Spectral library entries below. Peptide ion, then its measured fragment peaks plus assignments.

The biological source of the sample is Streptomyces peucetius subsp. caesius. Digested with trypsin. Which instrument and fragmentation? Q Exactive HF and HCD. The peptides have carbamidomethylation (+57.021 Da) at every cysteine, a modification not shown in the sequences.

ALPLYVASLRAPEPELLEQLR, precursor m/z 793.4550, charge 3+
175.092 9
175.119 31 y1+
181.098 5
183.150 92 int(LP-CO)
185.129 10 b2+
197.129 6
199.108 11 int(PE-CO)
199.181 4 int(LL-CO)
201.124 5 int(SL)
203.085 8
211.144 73 int(LP)
227.103 21 int(PE)
227.176 4 int(LL)
235.145 9 int(YV-CO)
246.156 7
263.139 4 int(YV)
282.181 12 b3+
284.123 10
301.504 7
307.145 10
310.212 4
340.188 12 int(PEL)
369.214 5
374.208 43 int(PLY)
397.211 4
416.260 12 y3+
420.227 6
428.260 4 int(ASLR)
445.283 5
453.273 4 int(PELL)
473.279 9 int(PLYV)
499.290 7 y8++
515.319 7
516.325 7
544.311 5 int(PLYVA)
545.307 9 y4+
616.352 15
658.388 7 y5+
725.398 5
726.410 7
771.474 13 y6+
782.439 7
782.948 7
824.465 4
825.963 27 y14++
848.470 5
850.452 5
861.483 57 y15++
900.517 5 y7+
911.017 57 y16++
913.006 6
937.484 9
971.547 4
987.531 6
992.549 100 y17++
997.570 25 y8+
1027.542 5
1049.090 24 y18++
1049.591 34 y18++ isotope
1097.618 35 y19++
1197.660 7
1213.626 4
1223.669 14 y10+
1294.705 10 y11+
How sure: high, 99%

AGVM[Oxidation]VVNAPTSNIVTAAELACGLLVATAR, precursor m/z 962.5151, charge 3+
201.088 13 int(AE)
228.135 9 b3+
244.130 9 int(TAA)
246.156 19 y2+
247.111 7 int(VM[Oxidation])
272.123 7 int(AAE)
304.132 8 int(GVM[Oxidation])
331.143 8 int(CGL)
346.178 6 int(VM[Oxidation]V)
347.205 31 y3+
373.171 12 int(TAAE)
375.169 22 b4+
382.169 6
400.181 8 int(PTSN)
410.240 8 b5-CH4SO+
418.242 72 y4+
446.245 13 a5+
474.237 26 b5+
476.178 6
509.308 7 b6-CH4SO+
513.269 13 int(PTSNI)
517.310 50 y5+
545.305 8
570.287 6
573.307 36 b6+
612.332 9 int(PTSNIV)
630.395 42 y6+
635.827 38
642.299 6
670.327 10 b7-NH3+
685.356 15
687.353 21 b7+
694.384 7 b8-CH4SO+
695.375 12
698.343 8
713.370 10
726.881 14
735.882 6
740.378 7 b8-H2O+
741.359 25 b8-NH3+
743.479 14 y7+
758.387 46 b8+
762.398 29
766.403 8
797.413 7
800.500 64 y8+
806.917 6
807.419 11
855.445 8 b9+
956.482 8 b10+
960.530 100 y9+
984.495 8
1031.569 100 y10+
1139.572 6
1144.653 43 y11+
1157.561 22 b12+
1270.649 15 b13+
1273.697 32 y12+
1344.735 29 y13+
1369.701 14
1415.763 11 y14+
1516.819 21 y15+
1518.802 7
1615.865 9
How sure: high, 99%

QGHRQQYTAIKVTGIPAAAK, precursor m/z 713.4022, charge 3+
147.113 28 y1+
169.097 16 int(PA)
175.120 25
217.083 8
218.150 18 y2+
223.108 10
240.134 38 int(PAA)
242.187 7 int(IK)
245.078 14
289.187 20 y3+
301.498 7
311.172 16 int(PAAA)
343.237 7
359.675 8 b6-NH3++
360.222 6 y4+
427.207 7
441.204 10 b7-NH3++
449.717 9 b7++
457.205 6
457.277 100 y5+
457.347 7
478.303 9 y10++
482.232 7
482.724 27
491.235 20 b8-H2O++
499.324 10
500.242 15 b8++
513.747 7
517.748 6
518.245 10
526.752 31 b9-H2O++
527.248 33 b9-NH3++
535.762 37 b9++
570.358 7 y6+
583.310 6
583.795 6 b10-NH3++
592.303 12 b10++
627.382 15 y7+
672.329 6
677.332 6
678.006 26
696.874 14 b12-H2O++
705.881 13 b12++
707.732 8 precursor-NH3+++
718.348 8 b6-NH3+
728.432 52 y8+
735.356 6 b6+
756.408 7 b13++
819.417 8
827.497 49 y9+
898.423 9 b7+
952.513 6 b18-NH3++
955.600 24 y10+
999.472 7 b8+
1042.514 7 a9+
1053.487 9 b9-NH3+
1067.506 7
1070.510 27 b9+
1072.498 7
1155.620 19
1166.574 8 b10-NH3+
1167.566 11
1183.598 38 b10+
1200.617 8
How sure: high, 99%

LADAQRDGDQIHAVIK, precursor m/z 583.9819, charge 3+
129.103 35 y1-H2O+
130.087 19 y1-NH3+
136.076 55
147.113 20 y1+
157.134 44 a2+
158.093 8
173.092 8
175.119 43
185.129 17 b2+
193.097 100
200.139 7
209.104 9
212.103 7
213.087 11
221.092 34
232.139 8
246.157 7
260.197 9 y2+
272.172 8
300.158 9 b3+
301.521 8
308.173 10 int(HAV)
317.194 18
359.265 11 y3+
404.225 6
421.258 8 int(IHAV)
430.292 14
517.310 34
541.356 16
546.764 10
562.847 9
567.356 12 y5+
568.763 16
575.353 16
575.847 13
590.276 10
596.294 7
604.278 39
639.796 27
646.353 41
653.810 16
660.815 8 b12++
661.320 9 b12++ isotope
688.354 7
689.341 20
696.841 6
710.343 6
717.388 37 y13-NH3++
725.890 9 y13++
758.300 8
783.410 19 y14++
818.437 50
818.923 22 y15++
826.438 6
829.341 7
836.430 6
886.371 7
929.469 13
947.484 22
994.493 8
999.441 10
1070.495 15 b10+
1071.483 8
1183.563 8 b11+
How sure: high, 99%

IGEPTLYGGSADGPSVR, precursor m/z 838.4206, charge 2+
129.102 15
136.076 9 imm Y
143.118 5 a2+
171.113 27 b2+
175.119 31 y1+
181.097 35 int(PT-H2O)
187.072 5 int(GE)
187.144 6 int(TL-CO)
199.108 19 int(PT)
199.181 17
213.161 5
215.139 13 int(TL)
216.135 9
225.197 6
227.103 8 int(EP)
227.176 8
243.133 12
246.157 7
249.160 6
274.187 5 y2+
284.125 7 int(GEP)
294.182 34 int(PTL-H2O)
300.155 10 b3+
304.163 6
310.138 5
312.192 23 int(PTL)
342.202 6
447.262 11
458.270 7 y4+
475.256 6 int(PTLY)
480.248 11 b5-H2O+
497.321 31
498.251 12 b5+
498.332 12
515.295 99 y5+
580.271 6
593.328 5 b6-H2O+
611.339 6 b6+
630.317 7 y6+
660.385 6
688.848 11 y14++
689.341 5
693.356 4
701.360 8 y7+
788.389 8 y8+
805.888 4
845.401 22
902.433 98 y10+
1004.457 5
1032.589 5
1033.582 6
1065.497 100 y11+
1091.497 8
1147.606 10
1148.616 11
1178.578 25 y12+
1220.543 7
1279.633 12 y13+
1280.621 5
1333.634 4
1361.727 7
1376.682 17 y14+
1447.757 7
1448.762 15
How sure: high, 99%